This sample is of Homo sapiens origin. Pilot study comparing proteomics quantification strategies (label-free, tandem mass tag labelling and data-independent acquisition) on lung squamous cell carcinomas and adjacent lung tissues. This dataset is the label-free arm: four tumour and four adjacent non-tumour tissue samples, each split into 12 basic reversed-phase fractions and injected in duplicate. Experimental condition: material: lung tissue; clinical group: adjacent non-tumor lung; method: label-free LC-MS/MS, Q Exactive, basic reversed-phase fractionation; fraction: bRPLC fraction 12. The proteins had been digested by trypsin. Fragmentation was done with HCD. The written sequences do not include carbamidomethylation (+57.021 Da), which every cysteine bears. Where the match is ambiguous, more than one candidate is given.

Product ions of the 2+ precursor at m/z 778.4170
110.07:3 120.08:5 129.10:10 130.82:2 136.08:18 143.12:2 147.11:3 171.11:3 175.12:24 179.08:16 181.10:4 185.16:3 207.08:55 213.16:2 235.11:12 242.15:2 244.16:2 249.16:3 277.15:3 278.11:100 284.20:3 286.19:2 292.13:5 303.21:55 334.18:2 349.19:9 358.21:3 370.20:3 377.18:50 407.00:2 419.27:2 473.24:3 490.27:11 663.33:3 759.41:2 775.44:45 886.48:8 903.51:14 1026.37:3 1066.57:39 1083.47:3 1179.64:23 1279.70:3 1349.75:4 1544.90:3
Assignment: (carb)-YAVLYQPLFDKR - firm, 99%
Modified residues: carbamylation on the N-terminus; Chemical formula: C74H110N18O19; Calculated mass: 1554.8195 Da; Error: -0.0 ppm; Share of listed intensity explained: 89%; Cleavages seen: 8 of 11; Taxon: Homo sapiens
Assignments: F immonium = 120.08, Y immonium = 136.08, int. AV-CO = 143.12, int. AV = 171.11, y(1) = 175.12, a(1) = 179.08, int. VL-CO = 185.16, b(1) = 207.08, int. VL = 213.16, int. LY-CO = 249.16, int. LY = 277.15, b(2) = 278.11, int. AVL = 284.20, y(2)-NH3 = 286.19, int. YQ = 292.13, y(2) = 303.21, a(3) = 349.19, int. PLF = 358.21, b(3) = 377.18, int. PLFD = 473.24, b(4) = 490.27, y(6) = 775.44, y(7)-NH3 = 886.48, y(7) = 903.51, y(8) = 1066.57, y(9) = 1179.64, y(11) = 1349.75